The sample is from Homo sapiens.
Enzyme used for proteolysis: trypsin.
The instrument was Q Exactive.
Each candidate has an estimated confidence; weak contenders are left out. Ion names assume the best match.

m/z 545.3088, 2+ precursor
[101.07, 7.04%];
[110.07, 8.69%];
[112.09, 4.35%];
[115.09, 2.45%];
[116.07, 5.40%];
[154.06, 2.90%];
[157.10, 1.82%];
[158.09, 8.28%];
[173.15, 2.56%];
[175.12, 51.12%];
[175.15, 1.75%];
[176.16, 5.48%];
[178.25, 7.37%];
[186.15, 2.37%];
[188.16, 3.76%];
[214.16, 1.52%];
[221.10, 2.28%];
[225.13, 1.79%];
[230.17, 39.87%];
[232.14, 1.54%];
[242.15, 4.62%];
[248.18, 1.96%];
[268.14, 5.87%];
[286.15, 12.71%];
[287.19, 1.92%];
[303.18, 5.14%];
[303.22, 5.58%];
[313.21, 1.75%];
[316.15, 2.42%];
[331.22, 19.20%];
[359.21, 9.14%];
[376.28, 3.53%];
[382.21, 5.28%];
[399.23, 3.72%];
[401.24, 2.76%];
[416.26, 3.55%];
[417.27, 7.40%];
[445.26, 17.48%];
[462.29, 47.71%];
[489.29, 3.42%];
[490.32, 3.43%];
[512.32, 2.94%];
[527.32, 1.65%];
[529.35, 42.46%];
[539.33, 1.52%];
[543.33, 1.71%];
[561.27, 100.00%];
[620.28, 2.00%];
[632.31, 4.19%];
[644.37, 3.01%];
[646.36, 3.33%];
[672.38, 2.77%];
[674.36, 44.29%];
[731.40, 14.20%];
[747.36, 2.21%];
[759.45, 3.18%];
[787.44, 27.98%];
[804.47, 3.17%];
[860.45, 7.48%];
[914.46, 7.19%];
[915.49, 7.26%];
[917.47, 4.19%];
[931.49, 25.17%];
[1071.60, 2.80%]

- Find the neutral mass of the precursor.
  M = (m/z − 1.00728) × 2 = 1088.603 Da.

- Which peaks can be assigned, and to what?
  561.27 (b3); 175.12 (y1); 674.36 (b4); 529.35 (y4); 230.17 (intact tag); 787.44 (b5); 331.22 (a1); 731.40 (y6); 286.15 (y2-NH3); 359.21 (b1); 158.09 (y1-NH3); 101.07 (Imm-Q); 303.18 (y2); 242.15 (internal-LQ); 112.09 (Imm-R-NH3); 399.23 (y3-NH3); 416.26 (y3); 646.36 (a4); 759.45 (a5); 644.37 (y5); 512.32 (y4-NH3); 316.15 (internal-SDI); 214.16 (internal-LQ-CO)

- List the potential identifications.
  1. [+229.1629]-ESDILQR (prob. 0.99)